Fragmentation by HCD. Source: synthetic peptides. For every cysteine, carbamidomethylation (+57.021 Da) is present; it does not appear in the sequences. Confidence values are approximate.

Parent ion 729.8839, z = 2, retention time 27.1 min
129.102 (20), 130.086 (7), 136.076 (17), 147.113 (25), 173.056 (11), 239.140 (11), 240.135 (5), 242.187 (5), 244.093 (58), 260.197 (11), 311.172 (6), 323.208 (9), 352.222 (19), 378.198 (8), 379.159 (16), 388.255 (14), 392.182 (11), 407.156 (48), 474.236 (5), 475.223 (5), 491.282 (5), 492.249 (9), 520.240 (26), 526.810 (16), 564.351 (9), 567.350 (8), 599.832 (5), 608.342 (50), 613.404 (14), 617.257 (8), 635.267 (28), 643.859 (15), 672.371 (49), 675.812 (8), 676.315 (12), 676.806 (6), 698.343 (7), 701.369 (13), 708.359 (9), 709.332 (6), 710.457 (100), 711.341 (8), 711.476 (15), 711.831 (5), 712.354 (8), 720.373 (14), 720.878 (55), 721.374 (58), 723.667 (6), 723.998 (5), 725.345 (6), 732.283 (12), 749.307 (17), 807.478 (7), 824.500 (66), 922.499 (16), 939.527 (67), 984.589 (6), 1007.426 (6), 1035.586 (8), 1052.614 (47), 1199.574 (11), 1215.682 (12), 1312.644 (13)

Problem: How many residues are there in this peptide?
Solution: Length: 14 residues.

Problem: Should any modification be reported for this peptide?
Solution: No modifications to list.

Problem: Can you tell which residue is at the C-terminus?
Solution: Lysine, symbol K.

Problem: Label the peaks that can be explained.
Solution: {"147.11": "y1+ +K", "260.20": "y2+ +L", "388.26": "y4+ +GA", "613.40": "y6+ +PK", "710.46": "y7+ +P", "824.50": "y8+ +N", "939.53": "y9+ +D", "1052.61": "y10+ +L", "526.81": "y10++", "1215.68": "y11+ +Y", "608.34": "y11++", "643.86": "y12++ +A", "672.37": "y13++ +G", "173.06": "b2+ +DG", "244.09": "b3+ +A", "407.16": "b4+ +Y", "520.24": "b5+ +L", "635.27": "b6+ +D", "749.31": "b7+ +N", "1199.57": "b12+", "1312.64": "b13+ +L", "129.10": "y1-H2O+", "130.09": "y1-NH3+", "242.19": "y2-H2O+", "807.48": "y8-NH3+", "922.50": "y9-NH3+", "1035.59": "y10-NH3+", "599.83": "y11-NH3++", "617.26": "b6-H2O+", "732.28": "b7-NH3+", "379.16": "a4+", "492.25": "a5+", "720.88": "p-H2O++", "721.37": "p-NH3++", "323.21": "int PPK", "392.18": "int YLD", "564.35": "int PPKGAL", "136.08": "Imm-Y"}

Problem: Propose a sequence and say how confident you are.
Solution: DGAYLDNPPKGALK
Match probability: 99%

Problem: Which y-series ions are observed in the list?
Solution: y1, y2, y4, y6, y7, y8, y9, y10, y11, y12 and y13.

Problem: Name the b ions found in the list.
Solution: b2, b3, b4, b5, b6, b7, b12 and b13.